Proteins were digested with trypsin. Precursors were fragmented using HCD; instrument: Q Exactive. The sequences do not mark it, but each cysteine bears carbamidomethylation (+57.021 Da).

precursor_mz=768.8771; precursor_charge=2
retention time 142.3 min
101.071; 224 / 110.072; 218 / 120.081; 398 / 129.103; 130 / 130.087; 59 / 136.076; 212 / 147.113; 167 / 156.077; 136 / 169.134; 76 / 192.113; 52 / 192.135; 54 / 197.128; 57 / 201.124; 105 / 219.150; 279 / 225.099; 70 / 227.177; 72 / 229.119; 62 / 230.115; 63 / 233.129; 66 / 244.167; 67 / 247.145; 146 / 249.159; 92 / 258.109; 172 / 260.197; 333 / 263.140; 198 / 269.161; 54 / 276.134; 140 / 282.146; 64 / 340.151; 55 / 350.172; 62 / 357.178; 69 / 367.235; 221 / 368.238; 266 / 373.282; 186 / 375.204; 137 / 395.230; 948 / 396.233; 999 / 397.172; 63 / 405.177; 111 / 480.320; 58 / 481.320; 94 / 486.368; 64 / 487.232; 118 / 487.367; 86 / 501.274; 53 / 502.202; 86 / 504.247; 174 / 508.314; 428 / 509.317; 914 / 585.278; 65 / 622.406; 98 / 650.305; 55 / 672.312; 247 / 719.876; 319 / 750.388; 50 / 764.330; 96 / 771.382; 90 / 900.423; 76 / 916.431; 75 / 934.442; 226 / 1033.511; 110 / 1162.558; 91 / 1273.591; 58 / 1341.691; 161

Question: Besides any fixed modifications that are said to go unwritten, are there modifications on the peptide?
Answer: Negative.

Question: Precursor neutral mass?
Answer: 1535.740 Da. Working: subtract the proton mass 1.00728 from the m/z, then multiply by 2.

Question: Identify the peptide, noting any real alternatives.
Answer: {"VFQEVGINYHSPF": 0.99}

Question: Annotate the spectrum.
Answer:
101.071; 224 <immonium Q> / 110.072; 218 <immonium H> / 120.081; 398 <immonium F> / 129.103; 130 <unassigned> / 130.087; 59 <unassigned> / 136.076; 212 <immonium Y> / 147.113; 167 <unassigned> / 156.077; 136 <unassigned> / 169.134; 76 <unassigned> / 192.113; 52 <unassigned> / 192.135; 54 <unassigned> / 197.128; 57 <unassigned> / 201.124; 105 <unassigned> / 219.150; 279 <a2+> / 225.099; 70 <unassigned> / 227.177; 72 <unassigned> / 229.119; 62 <unassigned> / 230.115; 63 <unassigned> / 233.129; 66 <unassigned> / 244.167; 67 <unassigned> / 247.145; 146 <b2+> / 249.159; 92 <unassigned> / 258.109; 172 <unassigned> / 260.197; 333 <unassigned> / 263.140; 198 <y2+> / 269.161; 54 <unassigned> / 276.134; 140 <unassigned> / 282.146; 64 <unassigned> / 340.151; 55 <unassigned> / 350.172; 62 <y3+> / 357.178; 69 <internal-QEV> / 367.235; 221 <unassigned> / 368.238; 266 <unassigned> / 373.282; 186 <unassigned> / 375.204; 137 <b3+> / 395.230; 948 <unassigned> / 396.233; 999 <unassigned> / 397.172; 63 <unassigned> / 405.177; 111 <internal-FQE> / 480.320; 58 <unassigned> / 481.320; 94 <unassigned> / 486.368; 64 <unassigned> / 487.232; 118 <y4+> / 487.367; 86 <unassigned> / 501.274; 53 <unassigned> / 502.202; 86 <internal-NYHS> / 504.247; 174 <b4+> / 508.314; 428 <unassigned> / 509.317; 914 <unassigned> / 585.278; 65 <unassigned> / 622.406; 98 <unassigned> / 650.305; 55 <unassigned> / 672.312; 247 <unassigned> / 719.876; 319 <unassigned> / 750.388; 50 <unassigned> / 764.330; 96 <y6+> / 771.382; 90 <unassigned> / 900.423; 76 <unassigned> / 916.431; 75 <y8-H2O+> / 934.442; 226 <y8+> / 1033.511; 110 <y9+> / 1162.558; 91 <y10+> / 1273.591; 58 <y11-NH3+> / 1341.691; 161 <unassigned>

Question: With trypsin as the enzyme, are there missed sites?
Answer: None present.

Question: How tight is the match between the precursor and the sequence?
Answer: The mass error is -0.8 ppm, as the calculated m/z is 768.8777.

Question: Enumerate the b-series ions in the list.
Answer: b2, b3 and b4.

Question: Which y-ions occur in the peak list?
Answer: y2, y3, y4, y6, y8, y9 and y10.